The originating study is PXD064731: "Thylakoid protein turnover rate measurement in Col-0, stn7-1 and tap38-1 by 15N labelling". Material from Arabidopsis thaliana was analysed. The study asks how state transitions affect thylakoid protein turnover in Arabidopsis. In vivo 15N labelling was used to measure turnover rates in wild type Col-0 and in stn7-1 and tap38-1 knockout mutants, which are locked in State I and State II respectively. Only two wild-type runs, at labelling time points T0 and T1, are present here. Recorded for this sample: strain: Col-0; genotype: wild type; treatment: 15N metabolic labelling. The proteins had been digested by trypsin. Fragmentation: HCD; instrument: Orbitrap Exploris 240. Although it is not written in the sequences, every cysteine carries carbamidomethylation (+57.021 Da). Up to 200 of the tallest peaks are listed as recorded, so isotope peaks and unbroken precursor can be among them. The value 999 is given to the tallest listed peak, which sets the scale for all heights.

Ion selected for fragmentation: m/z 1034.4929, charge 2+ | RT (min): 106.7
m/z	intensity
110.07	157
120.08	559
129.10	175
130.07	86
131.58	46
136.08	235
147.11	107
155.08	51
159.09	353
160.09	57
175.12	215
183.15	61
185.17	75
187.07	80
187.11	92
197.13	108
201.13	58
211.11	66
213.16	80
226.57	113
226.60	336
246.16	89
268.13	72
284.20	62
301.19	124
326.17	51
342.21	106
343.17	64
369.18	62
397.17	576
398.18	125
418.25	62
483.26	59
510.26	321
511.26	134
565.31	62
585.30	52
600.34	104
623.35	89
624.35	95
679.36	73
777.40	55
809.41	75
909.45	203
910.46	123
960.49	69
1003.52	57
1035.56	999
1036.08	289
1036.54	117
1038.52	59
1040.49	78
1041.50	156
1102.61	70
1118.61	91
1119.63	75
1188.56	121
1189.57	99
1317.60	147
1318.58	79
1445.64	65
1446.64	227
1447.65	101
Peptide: LN(-nh3)GELLEEFMTENFTAAR
Confidence in the match: 70%
Runners-up: something else, 30%
Ion assignments: 397.17 (b4) | 120.08 (imm. F) | 510.26 (b5) | 175.12 (y1) | 909.45 (y8) | 511.26 (b5 M+1) | 398.18 (b4 M+1) | 910.46 (y8 M+1) | 246.16 (y2) | 623.35 (b6) | 1040.49 (y9) | 679.36 (y6) | 268.13 (b3) | 211.11 (b2) | 1445.64 (y12) | 418.25 (y4) | 565.31 (y5) | 369.18 (a4)